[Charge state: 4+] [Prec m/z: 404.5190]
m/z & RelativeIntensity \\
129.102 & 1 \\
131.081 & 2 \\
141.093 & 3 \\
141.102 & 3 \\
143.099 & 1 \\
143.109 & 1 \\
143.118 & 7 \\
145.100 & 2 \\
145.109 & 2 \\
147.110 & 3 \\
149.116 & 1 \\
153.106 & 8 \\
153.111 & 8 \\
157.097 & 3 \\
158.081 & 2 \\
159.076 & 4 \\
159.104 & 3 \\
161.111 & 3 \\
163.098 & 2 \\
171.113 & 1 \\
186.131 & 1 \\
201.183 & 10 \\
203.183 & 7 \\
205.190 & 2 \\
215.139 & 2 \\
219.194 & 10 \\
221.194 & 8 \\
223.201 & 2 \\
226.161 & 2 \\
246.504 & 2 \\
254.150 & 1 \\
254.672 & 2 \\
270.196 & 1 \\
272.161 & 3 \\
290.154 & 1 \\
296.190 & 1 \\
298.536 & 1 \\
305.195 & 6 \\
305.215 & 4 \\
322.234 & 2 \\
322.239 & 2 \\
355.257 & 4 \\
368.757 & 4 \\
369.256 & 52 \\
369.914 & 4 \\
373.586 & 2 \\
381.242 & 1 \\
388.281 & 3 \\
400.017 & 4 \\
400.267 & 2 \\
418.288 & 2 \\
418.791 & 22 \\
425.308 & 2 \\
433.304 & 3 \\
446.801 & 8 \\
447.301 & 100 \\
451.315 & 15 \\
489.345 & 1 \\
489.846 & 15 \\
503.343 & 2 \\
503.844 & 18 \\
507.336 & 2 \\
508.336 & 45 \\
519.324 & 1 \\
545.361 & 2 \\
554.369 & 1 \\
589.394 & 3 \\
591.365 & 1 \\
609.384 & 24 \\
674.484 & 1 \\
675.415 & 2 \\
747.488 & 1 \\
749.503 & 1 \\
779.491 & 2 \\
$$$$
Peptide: (itraq8)-K(itraq8)VGITGK(itraq8) (0.98)
PTMs: an iTRAQ 8-plex tag on the N-terminus, an iTRAQ 8-plex tag on K1 and an iTRAQ 8-plex tag on K7
Elemental formula: C52[13C]21H131N18[15N]3O18
Calculated monoisotopic mass: 1614.0597 Da
Precursor mass error: -7.9 ppm
Interpreted peaks: 447.30 b3++, 369.26 b1++, 508.34 y2, 609.38 y3, 418.79 b2++, 503.84 b4++, 451.32 y1, 143.12 int GI-CO, 305.20 y3++, 159.08 int TG, 400.02 precursor-H2O++++, 305.22 intact tag, 272.16 int GIT, 157.10 int VG, 433.30 y1-H2O, 131.08 int TG-CO, 779.49 y5, 400.27 precursor-NH3++++, 254.67 y2++, 215.14 int IT, 226.16 y1++, 545.36 b5-H2O++, 381.24 y5-H2O++, 254.15 int GIT-H2O, 591.37 y3-H2O, 296.19 y3-H2O++, 554.37 b5++, 171.11 int GI, 129.10 int VG-CO

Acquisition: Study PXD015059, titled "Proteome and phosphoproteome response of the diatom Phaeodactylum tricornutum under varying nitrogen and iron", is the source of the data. The origin of the sample is Phaeodactylum tricornutum. Sample conditions: material: cells; fraction: fraction 1. These spectra were measured on LTQ Orbitrap Velos.